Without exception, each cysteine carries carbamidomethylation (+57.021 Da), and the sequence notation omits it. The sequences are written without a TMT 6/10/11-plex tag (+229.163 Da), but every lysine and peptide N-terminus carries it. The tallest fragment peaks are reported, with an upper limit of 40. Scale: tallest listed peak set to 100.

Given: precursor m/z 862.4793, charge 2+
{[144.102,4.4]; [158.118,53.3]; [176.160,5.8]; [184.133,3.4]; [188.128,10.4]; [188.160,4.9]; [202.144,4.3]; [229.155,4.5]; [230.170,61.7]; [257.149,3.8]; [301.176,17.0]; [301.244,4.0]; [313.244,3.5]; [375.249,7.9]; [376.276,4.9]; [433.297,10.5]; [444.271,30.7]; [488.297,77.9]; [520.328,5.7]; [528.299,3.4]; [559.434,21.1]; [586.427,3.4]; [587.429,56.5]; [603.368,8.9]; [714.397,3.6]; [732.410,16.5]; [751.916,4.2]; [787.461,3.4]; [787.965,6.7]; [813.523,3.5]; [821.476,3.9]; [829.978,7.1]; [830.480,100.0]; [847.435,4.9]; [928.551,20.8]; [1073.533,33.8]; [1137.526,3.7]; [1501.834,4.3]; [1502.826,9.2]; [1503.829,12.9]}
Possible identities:
#1 KPEDEM(+15.99)SGK | 99%
PTMs: oxidation on M6; Theoretical neutral mass: 1722.9431 Da; Mass error: +0.6 ppm; Backbone bonds with an ion: 6 of 8
Fragment assignments:
{[144.102,4.4] [unknown]; [158.118,53.3] [unknown]; [176.160,5.8] [unknown]; [184.133,3.4] [unknown]; [188.128,10.4] [unknown]; [188.160,4.9] [unknown]; [202.144,4.3] [unknown]; [229.155,4.5] [unknown]; [230.170,61.7] [intact tag]; [257.149,3.8] [unknown]; [301.176,17.0] [unknown]; [301.244,4.0] [unknown]; [313.244,3.5] [unknown]; [375.249,7.9] [unknown]; [376.276,4.9] [y1]; [433.297,10.5] [y2]; [444.271,30.7] [unknown]; [488.297,77.9] [unknown]; [520.328,5.7] [y3]; [528.299,3.4] [unknown]; [559.434,21.1] [a1]; [586.427,3.4] [unknown]; [587.429,56.5] [b1]; [603.368,8.9] [y4-CH4SO]; [714.397,3.6] [unknown]; [732.410,16.5] [y5-CH4SO]; [751.916,4.2] [unknown]; [787.461,3.4] [unknown]; [787.965,6.7] [unknown]; [813.523,3.5] [b3]; [821.476,3.9] [unknown]; [829.978,7.1] [unknown]; [830.480,100.0] [prec-CH4SO 2+]; [847.435,4.9] [y6-CH4SO]; [928.551,20.8] [b4]; [1073.533,33.8] [y8-CH4SO]; [1137.526,3.7] [y8]; [1501.834,4.3] [unknown]; [1502.826,9.2] [unknown]; [1503.829,12.9] [unknown]}

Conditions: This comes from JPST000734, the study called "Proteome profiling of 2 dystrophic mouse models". Sample origin: Mus musculus. Proteolytic enzyme: trypsin. Instrument and fragmentation method: Q Exactive, HCD.